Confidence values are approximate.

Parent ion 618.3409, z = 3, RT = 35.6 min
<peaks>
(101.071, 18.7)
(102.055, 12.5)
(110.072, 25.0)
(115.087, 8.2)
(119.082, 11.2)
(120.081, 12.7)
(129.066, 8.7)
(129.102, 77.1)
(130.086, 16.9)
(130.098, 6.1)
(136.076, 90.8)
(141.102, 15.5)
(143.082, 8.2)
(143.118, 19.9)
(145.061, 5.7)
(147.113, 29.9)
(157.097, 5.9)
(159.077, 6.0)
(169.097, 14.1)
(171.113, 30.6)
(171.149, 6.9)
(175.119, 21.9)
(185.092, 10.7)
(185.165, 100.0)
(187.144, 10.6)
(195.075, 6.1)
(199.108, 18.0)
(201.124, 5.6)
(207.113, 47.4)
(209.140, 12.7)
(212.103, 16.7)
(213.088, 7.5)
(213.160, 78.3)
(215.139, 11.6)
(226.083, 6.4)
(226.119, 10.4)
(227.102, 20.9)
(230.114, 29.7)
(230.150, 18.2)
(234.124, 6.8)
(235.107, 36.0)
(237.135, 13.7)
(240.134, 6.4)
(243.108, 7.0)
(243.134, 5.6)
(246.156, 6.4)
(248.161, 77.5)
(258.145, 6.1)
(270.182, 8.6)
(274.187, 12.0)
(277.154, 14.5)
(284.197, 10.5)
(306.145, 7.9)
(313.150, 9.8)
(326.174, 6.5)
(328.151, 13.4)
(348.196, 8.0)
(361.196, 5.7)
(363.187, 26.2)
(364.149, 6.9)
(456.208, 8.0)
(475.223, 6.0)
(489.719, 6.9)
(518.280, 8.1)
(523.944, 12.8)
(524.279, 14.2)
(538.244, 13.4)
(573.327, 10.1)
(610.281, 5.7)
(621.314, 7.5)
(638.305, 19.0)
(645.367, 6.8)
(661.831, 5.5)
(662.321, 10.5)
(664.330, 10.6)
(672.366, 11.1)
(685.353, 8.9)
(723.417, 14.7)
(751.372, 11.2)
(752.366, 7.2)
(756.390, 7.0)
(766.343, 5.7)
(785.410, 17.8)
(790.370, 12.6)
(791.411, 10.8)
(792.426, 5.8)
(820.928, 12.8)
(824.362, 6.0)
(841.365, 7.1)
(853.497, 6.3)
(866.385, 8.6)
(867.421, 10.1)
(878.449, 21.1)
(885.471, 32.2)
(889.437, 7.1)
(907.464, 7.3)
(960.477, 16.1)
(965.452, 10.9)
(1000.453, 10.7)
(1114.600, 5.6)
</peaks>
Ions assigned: y1 at 147.113; y2 at 248.161; y3 at 363.187; y5 at 573.327; y8 at 885.471; y10 at 1114.600; y12²⁺ at 672.366; y14²⁺ at 785.410; y14³⁺ at 523.944; y15²⁺ at 820.928; b2 at 213.160; b3 at 284.197; y1-H2O at 129.102; y1-NH3 at 130.086; y2-H2O at 230.150; a2 at 185.165; internal PQS at 313.150; internal PET at 328.151; internal PETQ at 456.208; internal PETQTK at 685.353; immonium Q at 101.071; immonium E at 102.055; y14³⁺ M+1 at 524.279
Candidate sequences:
* IVAPETQTKPQSPIN(deam)TK | confident, 99%
Modifications: deamidation on N15
Calculated monoisotopic mass: 1851.9942 Da
Backbone bonds with an ion: 9 of 16
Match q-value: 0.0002
Organism: Drosophila melanogaster
Observed mass: 1852.001 Da
Order not fixed by the main ion series: I1-V2, P4-E5, T6-Q7, T8-K9, P10-S12, P13-I14

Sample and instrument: The sample derives from Drosophila melanogaster. The digestion used trypsin. Acquired on Q Exactive with HCD.